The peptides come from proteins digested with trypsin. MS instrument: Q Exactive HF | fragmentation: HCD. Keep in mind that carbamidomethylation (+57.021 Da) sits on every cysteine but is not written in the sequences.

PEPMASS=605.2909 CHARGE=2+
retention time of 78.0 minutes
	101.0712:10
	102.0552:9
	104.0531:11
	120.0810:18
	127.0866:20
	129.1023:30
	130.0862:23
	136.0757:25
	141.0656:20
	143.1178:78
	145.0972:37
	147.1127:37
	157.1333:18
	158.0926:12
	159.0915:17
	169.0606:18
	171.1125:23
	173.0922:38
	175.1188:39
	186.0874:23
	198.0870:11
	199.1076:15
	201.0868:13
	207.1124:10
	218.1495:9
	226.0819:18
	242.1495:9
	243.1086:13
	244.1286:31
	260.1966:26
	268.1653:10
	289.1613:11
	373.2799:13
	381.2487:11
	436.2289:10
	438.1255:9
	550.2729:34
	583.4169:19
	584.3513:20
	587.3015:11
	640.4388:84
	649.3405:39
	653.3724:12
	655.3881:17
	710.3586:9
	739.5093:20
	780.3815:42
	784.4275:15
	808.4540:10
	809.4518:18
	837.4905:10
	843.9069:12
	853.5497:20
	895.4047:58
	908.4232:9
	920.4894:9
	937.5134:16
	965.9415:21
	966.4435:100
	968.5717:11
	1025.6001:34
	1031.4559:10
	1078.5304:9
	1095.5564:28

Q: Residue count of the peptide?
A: The peptide has 12 residues.

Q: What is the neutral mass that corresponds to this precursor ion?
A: Multiplying (m/z − 1.00728) by 2 gives a neutral mass of 1208.567 Da.

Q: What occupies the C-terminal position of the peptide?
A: Arginine [R].

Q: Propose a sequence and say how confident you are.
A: SGVADMVNFGGR, very likely

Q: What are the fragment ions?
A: 966.44 -> y9, 895.40 -> y8, 780.38 -> y7, 175.12 -> y1, 649.34 -> y6, 550.27 -> y5, 244.13 -> b3, 120.08 -> imm(F), 158.09 -> y1-NH3, 289.16 -> y3, 104.05 -> imm(M), 436.23 -> y4
Apparently also in the isolation window: ANGDNVGPLLLK, charge 2, m/z 605.85; its peaks: 147.11 -> y1, 186.09 -> b2, 243.11 -> b3, 260.20 -> y2, 373.28 -> y3, 583.42 -> y5, 640.44 -> y6, 739.51 -> y7, 853.55 -> y8, 968.57 -> y9, 1025.60 -> y10